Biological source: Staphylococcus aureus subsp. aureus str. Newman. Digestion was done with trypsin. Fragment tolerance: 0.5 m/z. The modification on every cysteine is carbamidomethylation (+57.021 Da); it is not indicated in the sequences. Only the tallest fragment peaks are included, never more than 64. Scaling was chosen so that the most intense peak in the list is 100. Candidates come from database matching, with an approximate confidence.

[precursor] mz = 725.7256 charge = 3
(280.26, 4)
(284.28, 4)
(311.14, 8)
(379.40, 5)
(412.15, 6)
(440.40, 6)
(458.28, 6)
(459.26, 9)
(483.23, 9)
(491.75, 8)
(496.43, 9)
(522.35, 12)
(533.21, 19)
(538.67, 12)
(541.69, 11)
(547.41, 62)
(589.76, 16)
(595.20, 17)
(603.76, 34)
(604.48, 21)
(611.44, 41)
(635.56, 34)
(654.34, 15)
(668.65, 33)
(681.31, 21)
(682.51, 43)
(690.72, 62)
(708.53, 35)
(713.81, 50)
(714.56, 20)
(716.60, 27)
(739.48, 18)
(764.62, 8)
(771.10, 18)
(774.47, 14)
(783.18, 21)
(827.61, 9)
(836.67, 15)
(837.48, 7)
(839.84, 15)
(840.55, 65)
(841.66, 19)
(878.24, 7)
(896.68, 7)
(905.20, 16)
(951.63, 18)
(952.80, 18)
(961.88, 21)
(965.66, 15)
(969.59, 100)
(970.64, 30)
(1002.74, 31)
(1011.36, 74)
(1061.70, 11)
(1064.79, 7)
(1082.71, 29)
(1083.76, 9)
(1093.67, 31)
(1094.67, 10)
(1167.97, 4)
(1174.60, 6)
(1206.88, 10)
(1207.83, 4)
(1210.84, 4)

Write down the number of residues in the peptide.
The peptide has 18 residues.

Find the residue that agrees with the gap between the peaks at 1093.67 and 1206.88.
The observed gap, 113.21, agrees with the residue mass of leucine or isoleucine (L/I), 113.08.

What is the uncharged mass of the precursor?
Result 2174.155 Da; calc: (m/z − 1.00728) × 3.

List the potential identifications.
IR[+10.0083]EIISNEQIETQDELVK[+8.0142] - confident, 99%

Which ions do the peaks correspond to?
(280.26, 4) b2
(284.28, 4) unknown
(311.14, 8) unknown
(379.40, 5) unknown
(412.15, 6) unknown
(440.40, 6) unknown
(458.28, 6) unknown
(459.26, 9) unknown
(483.23, 9) unknown
(491.75, 8) unknown
(496.43, 9) y4
(522.35, 12) b4
(533.21, 19) unknown
(538.67, 12) unknown
(541.69, 11) unknown
(547.41, 62) b9++
(589.76, 16) unknown
(595.20, 17) unknown
(603.76, 34) b10++
(604.48, 21) unknown
(611.44, 41) y5
(635.56, 34) b5
(654.34, 15) unknown
(668.65, 33) b11++
(681.31, 21) unknown
(682.51, 43) unknown
(690.72, 62) unknown
(708.53, 35) unknown
(713.81, 50) unknown
(714.56, 20) unknown
(716.60, 27) unknown
(739.48, 18) y6
(764.62, 8) unknown
(771.10, 18) y13++
(774.47, 14) unknown
(783.18, 21) b13++
(827.61, 9) y14++
(836.67, 15) b7
(837.48, 7) b7 M+1
(839.84, 15) unknown
(840.55, 65) y7
(841.66, 19) y7 M+1
(878.24, 7) unknown
(896.68, 7) unknown
(905.20, 16) b15++
(951.63, 18) y8-H2O
(952.80, 18) unknown
(961.88, 21) b16++
(965.66, 15) b8
(969.59, 100) y8
(970.64, 30) y8 M+1
(1002.74, 31) unknown
(1011.36, 74) b17++
(1061.70, 11) unknown
(1064.79, 7) unknown
(1082.71, 29) y9
(1083.76, 9) y9 M+1
(1093.67, 31) b9
(1094.67, 10) b9 M+1
(1167.97, 4) unknown
(1174.60, 6) unknown
(1206.88, 10) b10
(1207.83, 4) b10 M+1
(1210.84, 4) y10